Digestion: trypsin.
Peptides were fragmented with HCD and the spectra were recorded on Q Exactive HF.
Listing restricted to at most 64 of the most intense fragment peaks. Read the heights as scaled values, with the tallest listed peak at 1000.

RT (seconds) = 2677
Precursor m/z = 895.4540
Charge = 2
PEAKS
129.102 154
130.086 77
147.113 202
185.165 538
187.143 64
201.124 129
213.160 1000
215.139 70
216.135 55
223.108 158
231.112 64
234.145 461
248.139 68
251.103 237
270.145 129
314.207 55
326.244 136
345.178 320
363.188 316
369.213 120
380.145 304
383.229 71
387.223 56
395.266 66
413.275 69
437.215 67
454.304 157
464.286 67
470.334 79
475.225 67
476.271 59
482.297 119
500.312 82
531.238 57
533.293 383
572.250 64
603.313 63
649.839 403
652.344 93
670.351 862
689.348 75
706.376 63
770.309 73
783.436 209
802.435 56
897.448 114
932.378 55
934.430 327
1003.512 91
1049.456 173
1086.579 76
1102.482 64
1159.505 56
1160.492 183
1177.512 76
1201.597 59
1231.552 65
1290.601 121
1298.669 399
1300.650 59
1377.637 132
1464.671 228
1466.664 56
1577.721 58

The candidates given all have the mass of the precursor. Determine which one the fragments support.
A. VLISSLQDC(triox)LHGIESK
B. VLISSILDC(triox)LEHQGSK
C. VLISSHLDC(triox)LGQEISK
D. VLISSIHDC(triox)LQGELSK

Option A: VLISSLQDC(triox)LHGIESK. b and y ion matches: 17 for A, 11 for B, 11 for C and 13 for D.

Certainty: 0.90
Explained peaks:
129.102 → y_1-H2O
130.086 → y_1-NH3
147.113 → y_1
185.165 → a_2
201.124 → IS internal
213.160 → b_2
216.135 → y_2-H2O
234.145 → y_2
314.207 → LIS internal
326.244 → b_3
345.178 → y_3-H2O
363.188 → y_3
395.266 → b_4-H2O
413.275 → b_4
437.215 → HGIE internal
476.271 → y_4
482.297 → b_5-H2O
500.312 → b_5
533.293 → y_5
652.344 → y_6-H2O
670.351 → y_6
783.436 → y_7
934.430 → y_8
1049.456 → y_9
1159.505 → y_10-H2O
1160.492 → y_10-NH3
1177.512 → y_10
1290.601 → y_11
1377.637 → y_12
1464.671 → y_13